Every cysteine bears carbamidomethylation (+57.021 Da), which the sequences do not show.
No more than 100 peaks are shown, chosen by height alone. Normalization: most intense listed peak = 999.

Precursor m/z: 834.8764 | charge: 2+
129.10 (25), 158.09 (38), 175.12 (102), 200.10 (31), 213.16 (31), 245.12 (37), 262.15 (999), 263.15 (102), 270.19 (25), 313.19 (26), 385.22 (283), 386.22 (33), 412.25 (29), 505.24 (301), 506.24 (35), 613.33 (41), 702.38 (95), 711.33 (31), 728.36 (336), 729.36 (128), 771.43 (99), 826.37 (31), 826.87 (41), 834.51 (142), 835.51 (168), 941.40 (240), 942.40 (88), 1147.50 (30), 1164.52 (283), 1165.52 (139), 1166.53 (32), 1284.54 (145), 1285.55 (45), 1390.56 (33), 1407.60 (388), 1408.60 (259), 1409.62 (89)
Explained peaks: 175.12 = y1+, 262.15 = y2+, 505.24 = y4+, 941.40 = y8+, 1284.54 = y11+, 270.19 = b2+, 385.22 = b3+, 613.33 = b5+, 728.36 = b6+, 1164.52 = b10+, 1407.60 = b12+, 158.09 = y1-NH3+, 245.12 = y2-NH3+, 711.33 = b6-NH3+, 263.15 = y2+ M+1, 386.22 = b3+ M+1, 506.24 = y4+ M+1, 729.36 = b6+ M+1, 942.40 = y8+ M+1, 1165.52 = b10+ M+1, 1166.53 = b10+ M+2, 1408.60 = b12+ M+1
Best match: RLDVEDSSFDQDSR (confidence 99%)
Mods: none; Elemental formula: C67H105N21O29; Monoisotopic mass: 1667.7387 Da; Mass error: -0.3 ppm; Share of listed intensity explained: 82%; Cleavages seen: 7 of 13; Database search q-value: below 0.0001; Protein match: Actin-binding LIM protein 2 (Ablim2, Q8BL65); Protein's organism: Mus musculus; Order not shown by the fragments: R1-L2, V4-E5, S7-D10, Q11-D12

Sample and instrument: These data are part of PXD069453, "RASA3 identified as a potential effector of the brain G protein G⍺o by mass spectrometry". organism=Mus musculus. Recorded for this sample: material: whole brain lysate immunoprecipitate; treatment: control IgG IP; extract: gel plug in-gel tryptic digest. Protein cleavage by trypsin. Measurements were performed with Q Exactive Plus as the instrument.